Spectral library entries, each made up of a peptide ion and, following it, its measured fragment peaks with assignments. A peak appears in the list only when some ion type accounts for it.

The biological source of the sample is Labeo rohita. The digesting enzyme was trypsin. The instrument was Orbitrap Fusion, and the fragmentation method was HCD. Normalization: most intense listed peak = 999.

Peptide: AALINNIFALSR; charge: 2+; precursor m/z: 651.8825
115.0857 226 a2
120.0795 292 imm. F
143.0804 226 b2
175.1183 140 y1
256.1637 571 b3
262.1486 144 y2
342.1737 199 internal-INN
593.3374 525 y5
706.4118 286 y6
820.4659 332 y7
917.4827 204 y8-17
934.4994 999 y8
1047.5800 451 y9
Posterior probability: 99%